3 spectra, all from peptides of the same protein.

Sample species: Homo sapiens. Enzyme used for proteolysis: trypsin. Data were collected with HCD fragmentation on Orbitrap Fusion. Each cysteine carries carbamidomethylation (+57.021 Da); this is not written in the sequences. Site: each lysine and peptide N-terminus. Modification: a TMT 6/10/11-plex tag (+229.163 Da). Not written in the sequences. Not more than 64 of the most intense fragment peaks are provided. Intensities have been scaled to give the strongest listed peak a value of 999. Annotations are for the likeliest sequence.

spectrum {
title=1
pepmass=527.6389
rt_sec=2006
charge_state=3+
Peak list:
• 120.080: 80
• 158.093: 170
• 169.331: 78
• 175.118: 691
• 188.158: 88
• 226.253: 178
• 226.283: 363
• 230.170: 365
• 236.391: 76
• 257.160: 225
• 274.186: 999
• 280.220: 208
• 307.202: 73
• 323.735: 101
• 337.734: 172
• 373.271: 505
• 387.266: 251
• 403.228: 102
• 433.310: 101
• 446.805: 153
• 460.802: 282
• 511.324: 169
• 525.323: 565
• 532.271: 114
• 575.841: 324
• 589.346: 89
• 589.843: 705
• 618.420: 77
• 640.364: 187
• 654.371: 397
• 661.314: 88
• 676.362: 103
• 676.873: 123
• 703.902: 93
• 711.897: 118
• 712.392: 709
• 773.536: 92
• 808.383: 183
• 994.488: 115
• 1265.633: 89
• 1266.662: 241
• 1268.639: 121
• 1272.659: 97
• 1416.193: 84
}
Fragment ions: 175.118 -> y(1) +R; 274.186 -> y(2) +V; 403.228 -> y(3) +E; 532.271 -> y(4) +E; 661.314 -> y(5) +E; 808.383 -> y(6) +F; 994.488 -> y(8) +SV; 337.734 -> b(2)++ +KS; 773.536 -> b(3) +V; 387.266 -> b(3)++; 460.802 -> b(4)++ +F; 525.323 -> b(5)++ +E; 589.843 -> b(6)++ +E; 654.371 -> b(7)++ +E; 703.902 -> b(8)++ +V; 158.093 -> y(1)-NH3; 257.160 -> y(2)-NH3; 120.080 -> immonium F; 230.170 -> cleaved tag
Sequence: KSVFEEEVR
Estimated probability: 0.99

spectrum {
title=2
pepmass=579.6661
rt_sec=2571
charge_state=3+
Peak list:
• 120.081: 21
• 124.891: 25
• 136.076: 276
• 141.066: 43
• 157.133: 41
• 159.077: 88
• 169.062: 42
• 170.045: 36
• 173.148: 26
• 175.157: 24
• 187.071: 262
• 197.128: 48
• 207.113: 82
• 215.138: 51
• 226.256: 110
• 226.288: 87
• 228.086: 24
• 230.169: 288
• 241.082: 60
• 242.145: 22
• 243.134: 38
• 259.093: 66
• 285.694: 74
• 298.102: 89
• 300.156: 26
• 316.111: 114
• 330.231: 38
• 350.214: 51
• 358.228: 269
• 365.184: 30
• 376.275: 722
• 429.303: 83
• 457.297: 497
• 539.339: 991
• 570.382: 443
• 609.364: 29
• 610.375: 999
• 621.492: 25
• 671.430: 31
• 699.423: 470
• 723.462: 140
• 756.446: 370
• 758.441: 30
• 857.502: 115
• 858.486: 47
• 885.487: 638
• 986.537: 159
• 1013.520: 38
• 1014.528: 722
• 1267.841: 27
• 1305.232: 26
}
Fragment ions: 376.275 -> y(1) +K; 539.339 -> y(2) +Y; 610.375 -> y(3) +A; 723.462 -> y(4) +I; 358.228 -> b(1) +Q; 457.297 -> b(2) +V; 570.382 -> b(3) +L; 699.423 -> b(4) +E; 756.446 -> b(5) +G; 885.487 -> b(6) +E; 1014.528 -> b(7) +E; 330.231 -> a(1); 429.303 -> a(2); 671.430 -> a(4); 986.537 -> a(7); 159.077 -> int. EG-CO; 169.062 -> int. EG-H2O; 187.071 -> int. EG; 215.138 -> int. LE-CO; 241.082 -> int. EE-H2O; 243.134 -> int. LE; 259.093 -> int. EE; 298.102 -> int. EGE-H2O; 300.156 -> int. LEG; 316.111 -> int. EGE; 136.076 -> immonium Y; 230.169 -> cleaved tag
Sequence: QVLEGEEIAYK
Estimated probability: 0.99

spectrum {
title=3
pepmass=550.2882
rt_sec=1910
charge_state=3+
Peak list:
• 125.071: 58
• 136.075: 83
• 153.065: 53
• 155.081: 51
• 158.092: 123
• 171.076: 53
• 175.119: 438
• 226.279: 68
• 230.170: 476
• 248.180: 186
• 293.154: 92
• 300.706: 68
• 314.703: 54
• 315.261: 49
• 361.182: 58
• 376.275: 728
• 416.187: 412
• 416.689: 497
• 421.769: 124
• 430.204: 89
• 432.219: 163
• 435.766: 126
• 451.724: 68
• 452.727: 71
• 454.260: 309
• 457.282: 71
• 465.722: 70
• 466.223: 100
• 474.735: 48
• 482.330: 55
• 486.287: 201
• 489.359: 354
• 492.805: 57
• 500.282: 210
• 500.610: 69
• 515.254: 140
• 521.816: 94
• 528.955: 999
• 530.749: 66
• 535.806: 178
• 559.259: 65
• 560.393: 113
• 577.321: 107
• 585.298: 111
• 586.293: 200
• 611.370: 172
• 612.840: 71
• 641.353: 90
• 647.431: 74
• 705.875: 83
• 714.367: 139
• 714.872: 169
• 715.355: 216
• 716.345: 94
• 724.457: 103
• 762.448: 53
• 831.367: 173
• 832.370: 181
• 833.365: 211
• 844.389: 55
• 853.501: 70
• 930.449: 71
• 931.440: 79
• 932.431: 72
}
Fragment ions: 175.119 -> y(1) +R; 361.182 -> y(3) +GE; 432.219 -> y(4) +A; 314.703 -> b(3)++ +IRE; 435.766 -> b(5)++ +LE; 500.282 -> b(6)++ +E; 535.806 -> b(7)++ +A; 158.092 -> y(1)-NH3; 515.254 -> y(5)-CH4SO; 586.293 -> y(6)-CH4SO; 482.330 -> b(2)-NH3; 611.370 -> b(3)-NH3; 724.457 -> b(4)-NH3; 853.501 -> b(5)-NH3; 315.261 -> a(1); 528.955 -> prec-CH4SO+++; 230.170 -> cleaved tag
Sequence: IRELEEAM[+15.9949]AGER
Estimated probability: 0.99

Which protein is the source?
Lamin-B2 (LMNB2, Q03252).

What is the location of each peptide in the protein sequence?
KSVFEEEVR (223-231), IRELEEAMAGER (335-346), QVLEGEEIAYK (506-516).

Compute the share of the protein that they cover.
Coverage 5% (32/620 residues).